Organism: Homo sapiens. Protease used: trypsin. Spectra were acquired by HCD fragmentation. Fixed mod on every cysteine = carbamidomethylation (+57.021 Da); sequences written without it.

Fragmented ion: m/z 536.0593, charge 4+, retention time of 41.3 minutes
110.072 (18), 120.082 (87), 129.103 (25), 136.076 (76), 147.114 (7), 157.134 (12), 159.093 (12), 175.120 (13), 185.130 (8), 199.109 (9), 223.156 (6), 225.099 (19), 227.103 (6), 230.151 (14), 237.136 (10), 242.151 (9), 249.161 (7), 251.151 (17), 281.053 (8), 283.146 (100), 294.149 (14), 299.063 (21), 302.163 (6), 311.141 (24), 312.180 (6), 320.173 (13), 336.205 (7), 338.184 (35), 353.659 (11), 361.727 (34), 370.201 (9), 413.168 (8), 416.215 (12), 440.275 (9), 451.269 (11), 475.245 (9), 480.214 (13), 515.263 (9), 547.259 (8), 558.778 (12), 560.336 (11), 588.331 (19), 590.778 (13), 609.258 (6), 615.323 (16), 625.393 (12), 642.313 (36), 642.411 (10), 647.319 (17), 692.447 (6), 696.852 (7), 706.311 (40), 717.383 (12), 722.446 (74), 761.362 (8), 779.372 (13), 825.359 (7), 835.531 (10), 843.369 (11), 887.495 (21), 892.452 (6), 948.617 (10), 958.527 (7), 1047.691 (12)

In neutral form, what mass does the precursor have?
2140.208 Da, which is the difference m/z − 1.00728 multiplied by 4.

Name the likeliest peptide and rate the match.
SGVNSWQVHVVLLPGKKHR
ID confidence: 99%

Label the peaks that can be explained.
{"imm. H": 110.07, "imm. W": 159.09, "y1": 175.12, "y2": 312.18, "y6^2": 361.73, "y3": 440.28, "y5": 625.39, "y11^2": 642.41, "y6": 722.45, "y7": 835.53, "y8": 948.62, "y9": 1047.69}